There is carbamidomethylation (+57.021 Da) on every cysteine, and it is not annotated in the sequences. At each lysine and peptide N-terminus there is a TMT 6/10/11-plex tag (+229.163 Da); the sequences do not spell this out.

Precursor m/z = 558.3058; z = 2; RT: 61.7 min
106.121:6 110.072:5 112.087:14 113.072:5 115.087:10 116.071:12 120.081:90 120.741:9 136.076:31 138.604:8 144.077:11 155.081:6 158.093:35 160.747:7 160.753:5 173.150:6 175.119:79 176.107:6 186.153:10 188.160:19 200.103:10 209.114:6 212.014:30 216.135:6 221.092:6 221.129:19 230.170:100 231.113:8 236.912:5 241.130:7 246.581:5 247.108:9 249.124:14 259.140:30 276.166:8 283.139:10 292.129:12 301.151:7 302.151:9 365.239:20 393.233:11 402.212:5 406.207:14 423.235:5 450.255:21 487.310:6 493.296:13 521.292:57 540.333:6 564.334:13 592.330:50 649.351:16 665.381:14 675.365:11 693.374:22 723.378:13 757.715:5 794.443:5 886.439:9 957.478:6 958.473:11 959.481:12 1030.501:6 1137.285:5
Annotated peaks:
- 175.119: y1 +R
- 276.166: y2 +T
- 423.235: y3 +F
- 723.378: y7
- 393.233: b1 +Y
- 450.255: b2 +G
- 521.292: b3 +A
- 592.330: b4 +A
- 693.374: b5 +T
- 158.093: y1-NH3
- 259.140: y2-NH3
- 406.207: y3-NH3
- 675.365: b5-H2O
- 365.239: a1
- 493.296: a3
- 564.334: a4
- 665.381: a5
- 200.103: internal GAA
- 221.129: internal TF-CO
- 231.113: internal TF-H2O
- 249.124: internal TF
- 301.151: internal GAAT
- 112.087: imm(R-NH3)
- 120.081: imm(F)
- 136.076: imm(Y)
- 230.170: whole tag
Call: YGAATFTR
Match confidence: near certain
Also possible: none found
Modified residues: only the fixed ones
Formula: C48[13C]4H79N12[15N]O14
Theoretical neutral mass: 1114.5974 Da
Precursor mass error: -0.3 ppm
Neutral mass: 1114.597 Da
Order taken from the database: none

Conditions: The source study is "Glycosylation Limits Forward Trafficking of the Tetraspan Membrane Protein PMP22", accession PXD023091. Sampled organism(s): Homo sapiens. Conditions of this sample: strain: HEK293; material: cell lysate; treatment: anti-myc co-immunoprecipitation (PMP22 bait); extract: anti-myc immunoprecipitate; method: TMT 6-plex, MudPIT LC-MS/MS. The sample was digested using trypsin. Dissociation method: HCD.